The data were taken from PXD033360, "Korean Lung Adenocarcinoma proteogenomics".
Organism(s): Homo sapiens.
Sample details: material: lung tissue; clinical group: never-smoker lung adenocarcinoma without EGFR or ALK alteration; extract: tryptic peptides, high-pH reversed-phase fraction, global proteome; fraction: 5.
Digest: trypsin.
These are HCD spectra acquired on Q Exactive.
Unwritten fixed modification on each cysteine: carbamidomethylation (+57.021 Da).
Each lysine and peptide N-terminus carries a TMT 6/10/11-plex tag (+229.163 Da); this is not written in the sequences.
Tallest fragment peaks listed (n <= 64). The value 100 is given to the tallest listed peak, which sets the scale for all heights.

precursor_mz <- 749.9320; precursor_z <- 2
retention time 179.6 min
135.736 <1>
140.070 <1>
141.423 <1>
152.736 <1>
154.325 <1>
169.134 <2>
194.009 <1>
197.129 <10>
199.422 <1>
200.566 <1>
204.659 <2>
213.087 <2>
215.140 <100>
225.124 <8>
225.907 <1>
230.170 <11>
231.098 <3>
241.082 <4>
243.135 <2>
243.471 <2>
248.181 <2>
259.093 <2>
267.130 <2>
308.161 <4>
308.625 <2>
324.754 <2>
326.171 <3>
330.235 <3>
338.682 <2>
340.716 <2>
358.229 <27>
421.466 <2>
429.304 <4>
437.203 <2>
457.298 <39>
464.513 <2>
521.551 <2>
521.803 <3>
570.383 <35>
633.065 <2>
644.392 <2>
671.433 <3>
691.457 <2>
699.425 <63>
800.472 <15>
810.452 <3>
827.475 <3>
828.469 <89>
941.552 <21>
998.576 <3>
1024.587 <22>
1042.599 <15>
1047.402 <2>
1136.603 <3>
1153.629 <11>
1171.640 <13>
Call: QVLEELTELPV
Conf.: 0.99
Competing matches: -
Modified residues: only the fixed ones; Calculated mass: 1497.8493 Da; Matched intensity: 89%; Bond coverage: 9 of 10; Neutral mass: 1497.849 Da; Specificity: one end was not made by the enzyme; Residues the ladder does not order: P10-V11
Annotated peaks:
| m/z | ion |
|---|---|
| 197.129 | y2-H2O |
| 213.087 | internal-TE-H2O |
| 215.140 | y2 |
| 225.124 | internal-LE-H2O |
| 230.170 | whole tag |
| 231.098 | internal-TE |
| 241.082 | internal-EE-H2O |
| 243.135 | internal-LE |
| 259.093 | internal-EE |
| 330.235 | a1 |
| 358.229 | b1 |
| 429.304 | a2 |
| 457.298 | b2 |
| 570.383 | b3 |
| 671.433 | a4 |
| 699.425 | b4 |
| 800.472 | a5 |
| 810.452 | b5-H2O |
| 828.469 | b5 |
| 941.552 | b6 |
| 1024.587 | b7-H2O |
| 1042.599 | b7 |
| 1153.629 | b8-H2O |
| 1171.640 | b8 |